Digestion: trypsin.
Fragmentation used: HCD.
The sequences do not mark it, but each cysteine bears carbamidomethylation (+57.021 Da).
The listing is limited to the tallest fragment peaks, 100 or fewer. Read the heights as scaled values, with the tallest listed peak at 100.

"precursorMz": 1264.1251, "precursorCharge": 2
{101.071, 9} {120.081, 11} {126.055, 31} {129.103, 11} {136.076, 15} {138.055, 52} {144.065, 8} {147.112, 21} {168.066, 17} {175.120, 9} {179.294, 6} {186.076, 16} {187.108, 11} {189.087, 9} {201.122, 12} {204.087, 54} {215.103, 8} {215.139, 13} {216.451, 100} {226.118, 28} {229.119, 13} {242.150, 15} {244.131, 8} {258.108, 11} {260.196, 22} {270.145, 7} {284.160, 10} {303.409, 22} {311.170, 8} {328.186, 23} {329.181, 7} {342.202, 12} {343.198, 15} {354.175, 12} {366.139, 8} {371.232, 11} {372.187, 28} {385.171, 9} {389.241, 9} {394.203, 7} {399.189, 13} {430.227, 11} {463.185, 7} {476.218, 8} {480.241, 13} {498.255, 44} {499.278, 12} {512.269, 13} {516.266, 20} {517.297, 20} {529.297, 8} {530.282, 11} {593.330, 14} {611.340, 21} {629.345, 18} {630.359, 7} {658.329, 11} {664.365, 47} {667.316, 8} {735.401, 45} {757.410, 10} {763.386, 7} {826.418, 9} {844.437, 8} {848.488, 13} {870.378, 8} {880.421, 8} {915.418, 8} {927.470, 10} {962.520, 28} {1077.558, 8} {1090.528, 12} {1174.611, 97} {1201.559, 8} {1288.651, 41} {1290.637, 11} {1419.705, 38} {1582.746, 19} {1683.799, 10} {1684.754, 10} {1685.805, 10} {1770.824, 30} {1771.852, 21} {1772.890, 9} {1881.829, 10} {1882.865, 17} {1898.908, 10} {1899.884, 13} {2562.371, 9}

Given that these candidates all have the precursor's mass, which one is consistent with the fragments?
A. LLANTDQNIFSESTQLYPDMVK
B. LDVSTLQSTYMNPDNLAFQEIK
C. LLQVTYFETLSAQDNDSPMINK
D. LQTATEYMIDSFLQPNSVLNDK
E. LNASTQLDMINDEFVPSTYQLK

Best fit: B
The b and y ions that match come to 3 for A, 22 for B, 1 for C, 3 for D and 2 for E.

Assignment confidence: 99%
Identified fragments: 101.07 immonium Q, 120.08 immonium F, 129.10 y1-H2O, 136.08 immonium Y, 147.11 y1, 187.11 internal-VS, 189.09 internal-ST, 201.12 a2, 215.10 internal-DV, 215.14 internal-TL, 229.12 b2, 242.15 internal-LQ, 258.11 internal-QE, 260.20 y2, 311.17 internal-LQS-H2O, 328.19 b3, 329.18 internal-LQS, 343.20 internal-TLQ, 371.23 y3-H2O, 389.24 y3, 430.23 internal-STLQ, 498.26 b5-H2O, 499.28 y4-H2O, 516.27 b5, 517.30 y4, 611.34 b6-H2O, 629.35 b6, 664.37 y5, 735.40 y6, 757.41 b7, 826.42 b8-H2O, 844.44 b8, 848.49 y7, 927.47 b9-H2O, 962.52 y8, 1077.56 y9, 1090.53 b10-H2O, 1174.61 y10, 1288.65 y11, 1419.71 y12, 1582.75 y13, 1683.80 y14, 1770.82 y15, 1898.91 y16